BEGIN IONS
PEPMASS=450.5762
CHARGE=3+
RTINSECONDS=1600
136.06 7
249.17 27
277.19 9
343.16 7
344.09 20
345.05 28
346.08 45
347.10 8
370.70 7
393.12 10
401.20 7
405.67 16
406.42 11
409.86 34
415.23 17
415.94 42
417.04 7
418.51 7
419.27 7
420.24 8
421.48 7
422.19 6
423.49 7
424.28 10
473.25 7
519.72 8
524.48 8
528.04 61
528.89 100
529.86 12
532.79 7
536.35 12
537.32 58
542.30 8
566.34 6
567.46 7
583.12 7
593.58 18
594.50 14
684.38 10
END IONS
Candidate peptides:
* YIQK(+4)ETEC(cam)LR(+6)	98%
Mods: a SILAC label on K4, carbamidomethylation on C8 and a heavy SILAC label on R10
Formula: C51[13C]6H90[2H]4N16O19S
Calculated mass: 1348.7054 Da
Mass error: +1.0 ppm
Share of listed intensity explained: 31%
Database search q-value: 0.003
Source protein: Serine-protein kinase ATM (ATM, Q13315)
Protein positions: 67-76
Species: Homo sapiens
Order taken from the database: Y1-I2, K4-E5, T6-C8, L9-R10
Peak identities: a2 = 249.17, b2 = 277.19, y7++ = 473.25, b8++ = 528.89, b4 or y8++ = 537.32, y4-NH3 = 566.34, y5 = 684.38

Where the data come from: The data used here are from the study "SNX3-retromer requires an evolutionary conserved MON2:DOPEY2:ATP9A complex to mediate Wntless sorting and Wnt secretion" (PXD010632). Sample origin: Homo sapiens. Sample conditions: strain: RPE-1; material: cell lysate; extract: GFP nanotrap immunoprecipitation; silac channels: GFP (light), GFP-SNX3 (medium), GFP-SNX12 (heavy). The digesting enzyme was trypsin. Fragmentation was carried out by CID, with LTQ Orbitrap Velos as the instrument. Fragments were measured at unit resolution, so match them within 0.5 m/z.